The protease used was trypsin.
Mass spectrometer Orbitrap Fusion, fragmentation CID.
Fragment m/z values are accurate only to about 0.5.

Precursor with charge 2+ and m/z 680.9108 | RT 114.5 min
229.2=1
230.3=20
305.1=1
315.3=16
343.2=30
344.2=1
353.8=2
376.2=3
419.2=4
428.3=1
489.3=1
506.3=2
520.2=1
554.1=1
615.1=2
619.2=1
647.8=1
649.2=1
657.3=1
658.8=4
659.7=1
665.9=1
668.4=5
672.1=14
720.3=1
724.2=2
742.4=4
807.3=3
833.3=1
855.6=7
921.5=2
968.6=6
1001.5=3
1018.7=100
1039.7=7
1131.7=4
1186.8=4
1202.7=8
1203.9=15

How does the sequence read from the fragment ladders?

Charge 2+ and m/z 680.9108 put the neutral mass of the precursor at 1359.807 Da.

y series, C-terminal residue first, counted from water plus a proton (19.018):
y(n) 506.3: +487.3 = a gap, not read here
y(n) 807.3: +301.0 = a gap that fits D + W (order open)
y(n) 921.5: +114.2 = N
y(n) 1018.7: +97.2 = P
Difference between MH+ and the last y ion: 342.1 = L/I with the terminal +229.16

b series, read from the N-terminus, beginning at a proton (1.007):
b1 343.2: +342.2 = L/I with the terminal +229.16
b(n) 742.4: +399.2 = a gap, not read here
b(n) 855.6: +113.2 = L/I
b(n) 968.6: +113.0 = L/I
b(n) 1039.7: +71.1 = A
b(n) 1186.8: +147.1 = F
Between the last b ion and the whole peptide (MH+ - H2O): 156.0 = R

From b 742.4, y 807.3 and the neutral mass: 187.9 = a gap that fits G + M, or S + T (order open)

Putting the steps together: [+229.1629]-LPN[gap 187.9]LLAFR. This is not a full sequence. L stands for leucine or isoleucine, which have the same mass.

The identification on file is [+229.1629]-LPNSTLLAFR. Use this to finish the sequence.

187.9: ST, 188.080 by calculation
The whole peptide comes to 1359.808 Da, against 1359.807 measured.

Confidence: 0.99
Ions assigned: 315.3 a(1); 343.2 b(1); 376.2 y(3)-NH3; 506.3 y(4); 672.1 parent-H2O++; 742.4 b(5); 807.3 y(7); 855.6 b(6); 921.5 y(8); 968.6 b(7); 1001.5 y(9)-NH3; 1018.7 y(9); 1039.7 b(8); 1186.8 b(9)